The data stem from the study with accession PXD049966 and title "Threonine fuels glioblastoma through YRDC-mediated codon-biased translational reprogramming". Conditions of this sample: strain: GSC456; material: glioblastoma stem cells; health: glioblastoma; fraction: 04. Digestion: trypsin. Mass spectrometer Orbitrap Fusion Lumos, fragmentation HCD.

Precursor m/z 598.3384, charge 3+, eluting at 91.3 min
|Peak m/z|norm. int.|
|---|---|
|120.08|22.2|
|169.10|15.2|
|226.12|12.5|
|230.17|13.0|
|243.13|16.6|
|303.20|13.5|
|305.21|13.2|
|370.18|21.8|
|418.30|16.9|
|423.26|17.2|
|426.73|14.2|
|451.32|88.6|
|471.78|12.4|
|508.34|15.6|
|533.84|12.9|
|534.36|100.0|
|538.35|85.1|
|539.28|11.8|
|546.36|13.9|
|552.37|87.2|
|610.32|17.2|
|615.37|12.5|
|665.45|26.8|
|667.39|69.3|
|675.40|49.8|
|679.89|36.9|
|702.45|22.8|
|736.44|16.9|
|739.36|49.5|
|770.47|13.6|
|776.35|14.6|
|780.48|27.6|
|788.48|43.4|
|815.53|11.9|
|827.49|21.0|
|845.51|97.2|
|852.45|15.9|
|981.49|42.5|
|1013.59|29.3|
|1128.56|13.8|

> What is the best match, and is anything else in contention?
1. (+304.21)-SM(+15.99)AELEFITK(+304.21) [very strong]

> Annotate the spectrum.
120.08 imm(F) | 305.21 intact tag | 451.32 y1 | 534.36 y2-18 | 539.28 b2 | 552.37 y2 | 610.32 b3 | 665.45 y3 | 739.36 b4 | 852.45 b5 | 981.49 b6 | 1128.56 b7

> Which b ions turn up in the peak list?
b2, b3, b4, b5, b6 and b7.